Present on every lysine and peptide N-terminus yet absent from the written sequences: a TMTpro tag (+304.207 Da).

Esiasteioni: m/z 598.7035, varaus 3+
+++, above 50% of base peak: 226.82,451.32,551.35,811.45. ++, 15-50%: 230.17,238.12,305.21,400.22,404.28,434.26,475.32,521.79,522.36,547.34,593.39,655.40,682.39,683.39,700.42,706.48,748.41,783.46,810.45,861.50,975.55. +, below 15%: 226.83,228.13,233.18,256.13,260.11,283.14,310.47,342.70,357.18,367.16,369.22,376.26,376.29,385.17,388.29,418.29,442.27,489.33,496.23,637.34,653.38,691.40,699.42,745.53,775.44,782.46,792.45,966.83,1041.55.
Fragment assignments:
y1 +K: 451.32
y2 +A: 522.36
y3 +A: 593.39
y4 +I: 706.48
y10++: 653.38
b1 +L: 418.29
b2 +A: 489.33
b4 +DS: 691.40
b5 +G: 748.41
b6 +L: 861.50
b7 +N: 975.55
cleaved tag: 305.21
Putative peptide: LADSGLNIIAAK - 99%
Calculated mass: 1793.0908 Da
Share of listed intensity explained: 25%
Backbone bonds with an ion: 10 of 11
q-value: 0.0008
Observed mass: 1793.089 Da

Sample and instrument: The digest was prepared with trypsin. For these measurements the instrument was Orbitrap Fusion Lumos.